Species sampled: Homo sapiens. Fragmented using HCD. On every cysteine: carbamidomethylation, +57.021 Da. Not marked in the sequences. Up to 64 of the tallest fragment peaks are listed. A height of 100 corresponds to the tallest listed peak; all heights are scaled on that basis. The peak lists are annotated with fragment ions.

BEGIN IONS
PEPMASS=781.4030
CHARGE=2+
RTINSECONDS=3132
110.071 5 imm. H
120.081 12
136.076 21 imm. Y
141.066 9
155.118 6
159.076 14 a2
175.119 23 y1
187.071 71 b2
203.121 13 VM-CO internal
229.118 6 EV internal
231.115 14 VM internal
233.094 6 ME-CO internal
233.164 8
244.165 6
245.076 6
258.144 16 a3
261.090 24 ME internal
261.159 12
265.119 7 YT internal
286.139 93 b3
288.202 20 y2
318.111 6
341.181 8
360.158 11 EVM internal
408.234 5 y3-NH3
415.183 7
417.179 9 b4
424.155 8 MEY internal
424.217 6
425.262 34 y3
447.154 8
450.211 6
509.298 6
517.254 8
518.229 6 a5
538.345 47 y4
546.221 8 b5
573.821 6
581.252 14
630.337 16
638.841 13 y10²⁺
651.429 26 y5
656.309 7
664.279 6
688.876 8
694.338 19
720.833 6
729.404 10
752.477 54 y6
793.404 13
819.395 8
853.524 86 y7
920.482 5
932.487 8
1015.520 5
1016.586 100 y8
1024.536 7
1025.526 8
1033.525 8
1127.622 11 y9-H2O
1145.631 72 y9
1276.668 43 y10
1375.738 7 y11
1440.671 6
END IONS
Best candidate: GEVMEYTTILHLR
Confidence in the match: very strong, 99%
PTMs: none
Molecular formula: C69H112N18O21S
Intensity explained: 76%
Bond coverage: 11 of 12
Protein match: Leucine-rich repeats and immunoglobulin-like domains protein 1 (LRIG1, Q96JA1)
Location: 553-565
Protein's organism: Homo sapiens
Neutral mass: 1560.791 Da